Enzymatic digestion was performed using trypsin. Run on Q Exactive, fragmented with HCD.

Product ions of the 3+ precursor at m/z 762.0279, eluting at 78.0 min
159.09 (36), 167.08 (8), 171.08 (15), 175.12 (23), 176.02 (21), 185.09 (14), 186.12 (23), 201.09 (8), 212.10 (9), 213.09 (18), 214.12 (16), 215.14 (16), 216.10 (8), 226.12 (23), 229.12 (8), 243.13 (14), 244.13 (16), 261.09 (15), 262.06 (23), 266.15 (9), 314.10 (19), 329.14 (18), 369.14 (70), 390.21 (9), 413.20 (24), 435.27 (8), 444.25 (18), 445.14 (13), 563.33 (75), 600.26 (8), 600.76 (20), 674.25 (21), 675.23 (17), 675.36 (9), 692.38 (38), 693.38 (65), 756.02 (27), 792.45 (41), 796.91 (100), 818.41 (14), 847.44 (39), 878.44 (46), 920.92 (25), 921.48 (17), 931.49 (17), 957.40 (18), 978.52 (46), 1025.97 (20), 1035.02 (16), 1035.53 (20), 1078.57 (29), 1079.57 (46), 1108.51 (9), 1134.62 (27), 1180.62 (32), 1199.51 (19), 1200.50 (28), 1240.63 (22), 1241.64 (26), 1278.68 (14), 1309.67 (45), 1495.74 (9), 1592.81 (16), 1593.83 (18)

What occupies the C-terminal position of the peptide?
Lysine, K.

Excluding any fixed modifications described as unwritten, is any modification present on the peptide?
No, none to report.

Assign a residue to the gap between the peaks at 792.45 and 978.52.
The residue matching the gap of 186.07 is tryptophan (W), residue mass 186.08.

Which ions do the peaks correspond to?
693.38 y6, 792.45 y7 +V, 978.52 y8 +W, 1079.57 y9 +T, 1180.62 y10 +T, 1309.67 y11 +E, 1495.74 y13 +SV, 1592.81 y14 +P, 796.91 y14(2+), 847.44 y15(2+) +T, 216.10 b2 +QS, 675.36 y6-H2O, 1025.97 y18-H2O(2+), 314.10 b3-NH3, 445.14 b4-NH3, 674.25 b6-H2O, 675.23 b6-NH3, 957.40 b9-H2O, 756.02 parent-H2O(3+), 167.08 int(PS-H2O), 185.09 int(PS), 229.12 int(VE), 261.09 int(ME), 413.20 int(PSVE), 159.09 immonium W

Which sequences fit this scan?
QSDMETPSVETTWVETTSKK
Estimated probability: 99%

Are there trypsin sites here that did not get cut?
Uncut after K19; total 1.

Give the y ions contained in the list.
y6, y7, y8, y9, y10, y11, y13, y14 and y15.

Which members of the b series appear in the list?
b2.